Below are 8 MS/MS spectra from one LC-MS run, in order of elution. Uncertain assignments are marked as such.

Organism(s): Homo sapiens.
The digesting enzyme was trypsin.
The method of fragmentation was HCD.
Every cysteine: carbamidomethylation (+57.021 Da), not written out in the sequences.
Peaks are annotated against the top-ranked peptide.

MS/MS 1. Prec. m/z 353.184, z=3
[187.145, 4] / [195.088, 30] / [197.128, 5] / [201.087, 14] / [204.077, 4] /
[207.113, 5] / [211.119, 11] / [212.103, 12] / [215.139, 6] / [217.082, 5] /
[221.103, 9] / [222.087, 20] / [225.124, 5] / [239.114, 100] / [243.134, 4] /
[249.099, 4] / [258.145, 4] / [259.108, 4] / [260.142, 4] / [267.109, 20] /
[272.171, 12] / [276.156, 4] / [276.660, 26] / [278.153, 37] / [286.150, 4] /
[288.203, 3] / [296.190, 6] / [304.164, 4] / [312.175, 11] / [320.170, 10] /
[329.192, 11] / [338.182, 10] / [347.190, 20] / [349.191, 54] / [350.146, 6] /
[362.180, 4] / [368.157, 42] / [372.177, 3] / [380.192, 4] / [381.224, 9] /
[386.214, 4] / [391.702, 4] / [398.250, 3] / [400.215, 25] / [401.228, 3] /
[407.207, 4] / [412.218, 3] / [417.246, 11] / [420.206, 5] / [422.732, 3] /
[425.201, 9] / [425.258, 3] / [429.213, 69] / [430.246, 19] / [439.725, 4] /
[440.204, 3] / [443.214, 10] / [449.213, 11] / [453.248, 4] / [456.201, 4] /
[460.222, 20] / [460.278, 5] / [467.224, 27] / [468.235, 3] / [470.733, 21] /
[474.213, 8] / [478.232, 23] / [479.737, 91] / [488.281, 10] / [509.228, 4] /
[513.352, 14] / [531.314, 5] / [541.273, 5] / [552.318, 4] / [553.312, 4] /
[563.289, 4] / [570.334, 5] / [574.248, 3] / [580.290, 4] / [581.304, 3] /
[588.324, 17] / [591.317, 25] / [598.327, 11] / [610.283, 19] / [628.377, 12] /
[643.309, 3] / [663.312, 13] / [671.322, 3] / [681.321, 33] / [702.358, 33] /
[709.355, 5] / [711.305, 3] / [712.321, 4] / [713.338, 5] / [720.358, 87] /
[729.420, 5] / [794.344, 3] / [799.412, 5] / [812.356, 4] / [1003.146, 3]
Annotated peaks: 278.153 (y2); 349.191 (y3); 478.232 (y4); 591.317 (y5); 720.358 (y6); 429.213 (y7++); 479.737 (y8++); 338.182 (b3); 467.224 (b4); 709.355 (b6); 260.142 (y2-H2O); 460.222 (y4-H2O); 420.206 (y7-H2O++); 470.733 (y8-H2O++); 320.170 (b3-H2O); 449.213 (b4-H2O); 350.146 (internal THE-H2O); 362.180 (internal HEL-H2O); 368.157 (internal THE); 372.177 (internal ELQ(+0.98)); 380.192 (internal HEL); 443.214 (internal ELQ(+0.98)A)
Peptide candidates:
#1 VTHELQ(+0.98)AMK (confidence 0.99)

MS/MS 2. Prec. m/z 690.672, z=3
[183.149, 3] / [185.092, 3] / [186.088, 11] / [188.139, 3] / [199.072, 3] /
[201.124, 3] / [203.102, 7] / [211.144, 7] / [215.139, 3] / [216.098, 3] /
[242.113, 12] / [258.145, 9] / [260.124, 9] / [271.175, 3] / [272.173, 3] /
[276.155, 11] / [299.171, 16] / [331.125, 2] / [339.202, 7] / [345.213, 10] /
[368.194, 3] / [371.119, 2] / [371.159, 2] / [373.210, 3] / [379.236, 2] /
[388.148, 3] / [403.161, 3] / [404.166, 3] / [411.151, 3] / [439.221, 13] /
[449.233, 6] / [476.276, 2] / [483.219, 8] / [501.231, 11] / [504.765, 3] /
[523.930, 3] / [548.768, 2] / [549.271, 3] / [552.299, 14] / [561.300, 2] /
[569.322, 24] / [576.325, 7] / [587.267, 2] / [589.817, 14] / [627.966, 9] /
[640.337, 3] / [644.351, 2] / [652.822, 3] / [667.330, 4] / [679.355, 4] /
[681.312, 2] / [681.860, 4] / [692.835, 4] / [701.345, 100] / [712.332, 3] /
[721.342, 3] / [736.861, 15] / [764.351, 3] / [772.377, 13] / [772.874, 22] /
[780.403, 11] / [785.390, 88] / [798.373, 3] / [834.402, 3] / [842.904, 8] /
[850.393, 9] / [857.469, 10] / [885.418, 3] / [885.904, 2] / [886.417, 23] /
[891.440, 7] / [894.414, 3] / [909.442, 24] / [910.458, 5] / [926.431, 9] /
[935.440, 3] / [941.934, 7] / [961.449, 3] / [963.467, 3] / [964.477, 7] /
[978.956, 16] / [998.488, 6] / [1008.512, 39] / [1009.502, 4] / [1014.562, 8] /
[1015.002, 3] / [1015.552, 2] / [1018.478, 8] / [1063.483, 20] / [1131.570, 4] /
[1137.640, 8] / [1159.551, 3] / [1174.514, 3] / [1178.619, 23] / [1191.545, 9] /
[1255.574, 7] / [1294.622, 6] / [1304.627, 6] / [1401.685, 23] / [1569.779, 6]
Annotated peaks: 276.155 (y2); 439.221 (y3); 552.299 (y4); 667.330 (y5); 798.373 (y6); 926.431 (y7); 1063.483 (y8); 1191.545 (y9); 1304.627 (y10); 652.822 (y10++); 1401.685 (y11); 701.345 (y11++); 736.861 (y12++); 1569.779 (y13); 785.390 (y13++); 842.904 (y14++); 886.417 (y15++); 978.956 (y17++); 299.171 (b3); 501.231 (b5); 258.145 (y2-H2O); 1174.514 (y9-NH3); 587.267 (y9-H2O++); 692.835 (y11-NH3++); 834.402 (y14-NH3++); 941.934 (y16-NH3++); 368.194 (b4-H2O); 483.219 (b5-H2O); 271.175 (a3); 183.149 (internal PL-CO); 186.088 (internal GQ); 211.144 (internal PL); 216.098 (internal QS); 331.125 (internal QSD); 339.202 (internal PLQ); 379.236 (internal PAPL); 388.148 (internal GQSD); 644.351 (internal PAPLQH)
Peptide candidates:
#1 LGQSDPAPLQHQMDIYQ(+0.98)K (confidence 0.99)

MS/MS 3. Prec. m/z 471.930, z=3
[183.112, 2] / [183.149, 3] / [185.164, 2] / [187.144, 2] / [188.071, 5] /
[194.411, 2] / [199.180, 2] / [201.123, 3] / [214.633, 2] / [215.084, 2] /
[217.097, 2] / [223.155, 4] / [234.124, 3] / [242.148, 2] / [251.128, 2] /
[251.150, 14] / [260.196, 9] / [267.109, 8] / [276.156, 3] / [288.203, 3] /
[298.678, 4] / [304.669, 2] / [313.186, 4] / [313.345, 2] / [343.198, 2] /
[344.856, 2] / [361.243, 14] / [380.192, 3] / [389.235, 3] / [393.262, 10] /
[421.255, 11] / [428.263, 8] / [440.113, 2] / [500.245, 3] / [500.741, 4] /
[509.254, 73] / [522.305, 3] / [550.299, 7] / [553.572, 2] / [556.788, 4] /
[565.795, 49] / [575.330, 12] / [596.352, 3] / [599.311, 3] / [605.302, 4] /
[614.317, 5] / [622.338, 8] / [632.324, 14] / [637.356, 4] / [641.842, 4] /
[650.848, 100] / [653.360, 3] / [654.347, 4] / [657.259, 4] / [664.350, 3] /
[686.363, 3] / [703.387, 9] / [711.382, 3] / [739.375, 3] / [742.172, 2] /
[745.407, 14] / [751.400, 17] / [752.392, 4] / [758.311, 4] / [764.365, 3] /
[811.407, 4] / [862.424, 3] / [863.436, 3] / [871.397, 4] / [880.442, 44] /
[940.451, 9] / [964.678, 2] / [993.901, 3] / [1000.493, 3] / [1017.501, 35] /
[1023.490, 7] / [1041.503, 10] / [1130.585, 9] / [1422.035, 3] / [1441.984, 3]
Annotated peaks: 260.196 (y2); 361.243 (y3); 637.356 (y5); 751.400 (y6); 880.442 (y7); 1017.501 (y8); 509.254 (y8++); 1130.585 (y9); 565.795 (y9++); 622.338 (y10++); 650.848 (y11++); 862.424 (y7-H2O); 500.245 (y8-H2O++); 500.741 (y8-NH3++); 556.788 (y9-H2O++); 641.842 (y11-H2O++); 223.155 (internal LH-CO); 251.150 (internal LH); 267.109 (internal HE); 380.192 (internal LHE); 421.255 (internal GILH)
Peptide candidates:
#1 IGILHENFQ(+0.98)TLK (confidence 0.95)
#2 IGILHEN(+0.98)FQTLK (confidence 0.05)
Too few site-determining ions to place the modification firmly.

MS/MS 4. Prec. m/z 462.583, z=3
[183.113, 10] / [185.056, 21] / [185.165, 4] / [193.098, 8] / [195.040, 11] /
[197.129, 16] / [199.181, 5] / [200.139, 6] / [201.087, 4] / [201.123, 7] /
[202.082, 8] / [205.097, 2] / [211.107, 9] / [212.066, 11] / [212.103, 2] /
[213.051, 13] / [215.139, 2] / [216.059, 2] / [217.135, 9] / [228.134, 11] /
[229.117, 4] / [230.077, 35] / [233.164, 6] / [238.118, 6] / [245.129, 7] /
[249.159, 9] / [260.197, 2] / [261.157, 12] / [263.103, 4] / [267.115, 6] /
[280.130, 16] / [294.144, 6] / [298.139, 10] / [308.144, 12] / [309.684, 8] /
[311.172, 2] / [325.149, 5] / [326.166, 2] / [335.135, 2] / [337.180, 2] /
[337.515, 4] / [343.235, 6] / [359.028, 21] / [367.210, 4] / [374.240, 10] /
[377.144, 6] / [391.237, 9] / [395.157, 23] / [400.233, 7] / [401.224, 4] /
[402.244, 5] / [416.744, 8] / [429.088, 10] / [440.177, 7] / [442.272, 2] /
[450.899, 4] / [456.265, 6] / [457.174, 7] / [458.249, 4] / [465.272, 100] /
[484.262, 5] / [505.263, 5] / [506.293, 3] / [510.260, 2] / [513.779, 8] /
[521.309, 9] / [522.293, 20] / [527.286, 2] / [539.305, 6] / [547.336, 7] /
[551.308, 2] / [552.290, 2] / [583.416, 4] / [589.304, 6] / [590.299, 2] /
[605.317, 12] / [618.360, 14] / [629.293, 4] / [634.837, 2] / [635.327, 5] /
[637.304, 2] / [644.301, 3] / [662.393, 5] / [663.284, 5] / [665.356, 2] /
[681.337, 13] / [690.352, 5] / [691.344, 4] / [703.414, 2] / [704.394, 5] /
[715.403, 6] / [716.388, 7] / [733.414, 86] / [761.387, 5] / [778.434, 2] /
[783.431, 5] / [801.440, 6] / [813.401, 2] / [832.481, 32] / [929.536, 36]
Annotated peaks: 391.237 (y3); 547.336 (y4); 733.414 (y5); 367.210 (y5++); 832.481 (y6); 416.744 (y6++); 929.536 (y7); 465.272 (y7++); 522.293 (y8++); 230.077 (b2); 716.388 (y5-NH3); 513.779 (y8-NH3++); 212.066 (b2-H2O); 213.051 (b2-NH3); 325.149 (b3-H2O); 440.177 (b4-NH3); 202.082 (a2); 197.129 (internal PV); 200.139 (internal NL-CO); 212.103 (internal NP); 217.135 (internal PF-CO); 228.134 (internal NL); 245.129 (internal PF); 311.172 (internal NPV); 539.305 (internal PVWR); 783.431 (internal PVWRPF)
Peptide candidates:
#1 N(+0.98)NLNPVWRPFK (confidence 0.60)
#2 NN(+0.98)LNPVWRPFK (confidence 0.40)
Too few site-determining ions to place the modification firmly.

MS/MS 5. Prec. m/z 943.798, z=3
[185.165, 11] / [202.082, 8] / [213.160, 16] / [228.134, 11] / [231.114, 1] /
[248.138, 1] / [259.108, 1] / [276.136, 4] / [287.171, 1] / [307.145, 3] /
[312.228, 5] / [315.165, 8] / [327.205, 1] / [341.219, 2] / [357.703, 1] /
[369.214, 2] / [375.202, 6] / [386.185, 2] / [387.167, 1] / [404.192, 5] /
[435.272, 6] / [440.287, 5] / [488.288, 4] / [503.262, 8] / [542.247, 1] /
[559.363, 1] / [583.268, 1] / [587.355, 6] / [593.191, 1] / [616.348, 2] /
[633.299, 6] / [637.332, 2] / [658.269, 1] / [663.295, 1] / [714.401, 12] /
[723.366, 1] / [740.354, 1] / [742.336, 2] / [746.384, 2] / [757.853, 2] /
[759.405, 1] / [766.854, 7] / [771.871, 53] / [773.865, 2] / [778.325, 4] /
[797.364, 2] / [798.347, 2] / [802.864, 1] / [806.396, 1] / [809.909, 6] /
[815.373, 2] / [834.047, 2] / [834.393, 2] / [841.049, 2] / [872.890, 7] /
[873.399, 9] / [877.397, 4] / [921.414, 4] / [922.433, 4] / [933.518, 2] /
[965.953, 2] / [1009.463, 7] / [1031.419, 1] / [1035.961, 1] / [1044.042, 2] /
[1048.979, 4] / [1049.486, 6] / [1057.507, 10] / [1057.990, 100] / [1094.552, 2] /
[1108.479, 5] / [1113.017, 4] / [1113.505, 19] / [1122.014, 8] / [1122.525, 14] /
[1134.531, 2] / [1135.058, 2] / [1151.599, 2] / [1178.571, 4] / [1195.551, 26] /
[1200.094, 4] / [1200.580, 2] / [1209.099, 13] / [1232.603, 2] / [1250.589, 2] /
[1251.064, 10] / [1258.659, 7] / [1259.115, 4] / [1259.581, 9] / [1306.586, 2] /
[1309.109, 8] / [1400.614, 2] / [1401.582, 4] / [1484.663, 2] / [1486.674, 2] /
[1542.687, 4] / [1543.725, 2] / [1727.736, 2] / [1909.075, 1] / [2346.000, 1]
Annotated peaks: 714.401 (y6); 357.703 (y6++); 766.854 (y13++); 872.890 (y15++); 922.433 (y16++); 965.953 (y17++); 1009.463 (y18++); 1057.990 (y19++); 1122.014 (y20++); 1195.551 (y21++); 1259.581 (y22++); 1309.109 (y23++); 213.160 (b2); 312.228 (b3); 440.287 (b4); 587.355 (b5); 757.853 (y13-H2O++); 815.373 (y14-H2O++); 1048.979 (y19-H2O++); 1049.486 (y19-NH3++); 1113.017 (y20-H2O++); 1113.505 (y20-NH3++); 1250.589 (y22-H2O++); 1251.064 (y22-NH3++); 185.165 (a2); 559.363 (a5); 228.134 (internal VQ); 248.138 (internal QF-CO); 276.136 (internal QF); 341.219 (internal IVQ); 375.202 (internal VQF); 404.192 (internal QFQ); 488.288 (internal IVQF); 503.262 (internal VQFQ); 583.268 (internal PSSVPD); 873.399 (y15++ isotope); 1122.525 (y20++ isotope)
Peptide candidates:
#1 VIVQFQPSSVPDEWGTTQ(+0.98)DGQTRPR (confidence 0.90)

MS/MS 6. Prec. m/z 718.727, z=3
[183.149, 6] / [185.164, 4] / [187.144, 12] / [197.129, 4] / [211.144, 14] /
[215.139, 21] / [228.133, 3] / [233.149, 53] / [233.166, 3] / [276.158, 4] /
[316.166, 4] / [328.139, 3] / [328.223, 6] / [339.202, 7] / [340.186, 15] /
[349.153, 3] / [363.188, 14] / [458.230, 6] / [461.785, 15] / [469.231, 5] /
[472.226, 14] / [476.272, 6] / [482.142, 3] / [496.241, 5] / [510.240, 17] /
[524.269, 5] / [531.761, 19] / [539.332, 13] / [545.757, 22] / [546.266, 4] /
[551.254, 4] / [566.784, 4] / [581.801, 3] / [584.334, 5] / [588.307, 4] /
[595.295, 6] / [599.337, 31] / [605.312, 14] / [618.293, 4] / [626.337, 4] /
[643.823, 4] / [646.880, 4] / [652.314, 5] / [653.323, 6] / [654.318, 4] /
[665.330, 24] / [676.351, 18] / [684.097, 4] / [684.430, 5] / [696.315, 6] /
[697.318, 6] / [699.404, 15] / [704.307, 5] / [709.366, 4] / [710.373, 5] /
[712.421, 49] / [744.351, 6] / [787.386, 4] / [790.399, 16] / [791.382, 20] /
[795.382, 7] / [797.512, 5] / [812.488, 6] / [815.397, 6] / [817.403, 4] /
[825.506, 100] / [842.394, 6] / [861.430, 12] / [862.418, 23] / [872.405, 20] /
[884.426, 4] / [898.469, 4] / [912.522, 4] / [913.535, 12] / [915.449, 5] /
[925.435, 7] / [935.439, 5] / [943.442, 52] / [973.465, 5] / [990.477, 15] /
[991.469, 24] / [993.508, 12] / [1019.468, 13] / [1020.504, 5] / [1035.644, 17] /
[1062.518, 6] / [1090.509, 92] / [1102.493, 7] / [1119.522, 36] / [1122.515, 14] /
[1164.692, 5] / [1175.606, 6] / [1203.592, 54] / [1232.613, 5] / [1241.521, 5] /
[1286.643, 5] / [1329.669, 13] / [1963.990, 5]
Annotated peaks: 276.158 (y2); 363.188 (y3); 476.272 (y4); 605.312 (y5); 676.351 (y6); 791.382 (y7); 862.418 (y8); 991.469 (y9); 496.241 (y9++); 1119.522 (y10); 1232.613 (y11); 1329.669 (y12); 665.330 (y12++); 599.337 (b5); 712.421 (b6); 825.506 (b7); 461.785 (b8++); 1035.644 (b9); 646.880 (b11++); 973.465 (y9-H2O); 1102.493 (y10-NH3); 551.254 (y10-H2O++); 684.430 (a6); 797.512 (a7); 339.202 (internal PLQ)
Peptide candidates:
#1 KLELDILPLQEAN(+0.98)AELSEK (confidence 0.75)
#2 KLELDILPLQ(+0.98)EANAELSEK (confidence 0.20)
Too few site-determining ions to place the modification firmly.

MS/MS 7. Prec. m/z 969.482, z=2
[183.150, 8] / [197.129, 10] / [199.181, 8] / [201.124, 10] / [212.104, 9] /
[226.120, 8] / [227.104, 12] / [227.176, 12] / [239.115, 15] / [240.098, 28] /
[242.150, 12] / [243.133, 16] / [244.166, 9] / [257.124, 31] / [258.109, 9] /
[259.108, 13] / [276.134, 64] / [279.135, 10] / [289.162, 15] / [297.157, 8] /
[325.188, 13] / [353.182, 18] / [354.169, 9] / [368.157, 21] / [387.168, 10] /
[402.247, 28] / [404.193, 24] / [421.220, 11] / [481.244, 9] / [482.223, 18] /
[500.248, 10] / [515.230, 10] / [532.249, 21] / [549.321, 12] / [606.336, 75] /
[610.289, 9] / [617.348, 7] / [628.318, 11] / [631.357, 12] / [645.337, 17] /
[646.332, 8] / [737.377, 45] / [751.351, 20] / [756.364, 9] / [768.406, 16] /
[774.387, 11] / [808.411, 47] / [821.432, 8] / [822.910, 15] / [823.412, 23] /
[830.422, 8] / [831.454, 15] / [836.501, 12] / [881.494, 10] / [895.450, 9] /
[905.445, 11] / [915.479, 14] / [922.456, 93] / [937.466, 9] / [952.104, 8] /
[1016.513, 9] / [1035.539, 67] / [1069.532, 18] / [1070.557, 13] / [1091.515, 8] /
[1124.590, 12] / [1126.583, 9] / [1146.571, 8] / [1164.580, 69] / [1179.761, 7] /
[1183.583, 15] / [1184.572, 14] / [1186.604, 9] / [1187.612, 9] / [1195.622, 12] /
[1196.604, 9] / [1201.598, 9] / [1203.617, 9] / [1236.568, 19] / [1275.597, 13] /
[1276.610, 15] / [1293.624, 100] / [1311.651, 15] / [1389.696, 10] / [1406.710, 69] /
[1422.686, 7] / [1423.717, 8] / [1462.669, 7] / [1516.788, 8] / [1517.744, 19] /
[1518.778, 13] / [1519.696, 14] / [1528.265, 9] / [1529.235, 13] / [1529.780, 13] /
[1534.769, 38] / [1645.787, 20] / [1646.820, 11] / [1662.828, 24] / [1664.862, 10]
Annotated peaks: 289.162 (y2); 402.247 (y3); 549.321 (y4); 606.336 (y5); 737.377 (y6); 808.411 (y7); 922.456 (y8); 1035.539 (y9); 1164.580 (y10); 1293.624 (y11); 1406.710 (y12); 1534.769 (y13); 1662.828 (y14); 276.134 (b2); 404.193 (b3); 532.249 (b4); 645.337 (b5); 774.387 (b6); 1016.513 (b8); 1201.598 (b10); 1276.610 (y11-NH3); 1389.696 (y12-NH3); 1517.744 (y13-NH3); 1645.787 (y14-NH3); 822.910 (y14-H2O++); 823.412 (y14-NH3++); 259.108 (b2-NH3); 387.168 (b3-NH3); 515.230 (b4-NH3); 756.364 (b6-H2O); 1183.583 (b10-H2O); 1184.572 (b10-NH3); 1519.696 (b13-NH3); 242.150 (internal QL); 243.133 (internal LE); 257.124 (internal QQ)
Peptide candidates:
#1 FQQQLEQ(+0.98)LNAMGFLNR (confidence 0.99)

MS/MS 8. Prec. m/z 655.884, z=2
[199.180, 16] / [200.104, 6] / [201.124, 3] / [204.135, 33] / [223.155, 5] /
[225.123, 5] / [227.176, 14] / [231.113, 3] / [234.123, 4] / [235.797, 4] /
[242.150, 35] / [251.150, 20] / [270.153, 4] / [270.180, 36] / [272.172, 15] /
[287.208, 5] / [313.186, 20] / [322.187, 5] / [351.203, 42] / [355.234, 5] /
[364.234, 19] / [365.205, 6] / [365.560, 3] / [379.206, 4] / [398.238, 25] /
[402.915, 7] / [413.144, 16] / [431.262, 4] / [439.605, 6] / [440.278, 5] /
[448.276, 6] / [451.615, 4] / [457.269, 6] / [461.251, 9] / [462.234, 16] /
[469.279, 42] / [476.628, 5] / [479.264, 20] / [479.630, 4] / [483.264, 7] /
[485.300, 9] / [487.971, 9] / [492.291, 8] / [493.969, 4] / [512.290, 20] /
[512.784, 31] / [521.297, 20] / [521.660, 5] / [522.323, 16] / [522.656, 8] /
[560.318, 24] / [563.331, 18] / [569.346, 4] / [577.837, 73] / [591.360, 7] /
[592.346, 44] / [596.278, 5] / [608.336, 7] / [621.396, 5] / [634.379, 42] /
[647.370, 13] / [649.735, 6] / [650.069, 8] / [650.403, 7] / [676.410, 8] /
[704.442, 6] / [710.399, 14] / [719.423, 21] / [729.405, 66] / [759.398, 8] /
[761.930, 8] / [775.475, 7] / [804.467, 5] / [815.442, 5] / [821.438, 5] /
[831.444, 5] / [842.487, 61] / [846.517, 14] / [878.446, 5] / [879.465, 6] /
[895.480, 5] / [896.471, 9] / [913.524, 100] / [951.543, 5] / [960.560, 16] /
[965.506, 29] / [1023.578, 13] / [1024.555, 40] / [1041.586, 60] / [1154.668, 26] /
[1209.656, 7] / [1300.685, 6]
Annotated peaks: 204.135 (y2); 351.203 (y3); 479.264 (y4); 592.346 (y5); 729.405 (y6); 365.205 (y6++); 842.487 (y7); 913.524 (y8); 457.269 (y8++); 1041.586 (y9); 521.297 (y9++); 1154.668 (y10); 577.837 (y10++); 270.180 (b2); 398.238 (b3); 469.279 (b4); 719.423 (b6); 960.560 (b8); 461.251 (y4-H2O); 462.234 (y4-NH3); 1024.555 (y9-NH3); 512.784 (y9-NH3++); 647.370 (prec-NH3++); 200.104 (internal QA); 223.155 (internal LH-CO); 242.150 (internal LQ); 251.150 (internal LH); 313.186 (internal LQA); 322.187 (internal ALH); 364.234 (internal LHL); 379.206 (internal HLQ); 492.291 (internal LHLQ)
Peptide candidates:
#1 (+43.01)-ILQALHLQFGK (confidence 0.99)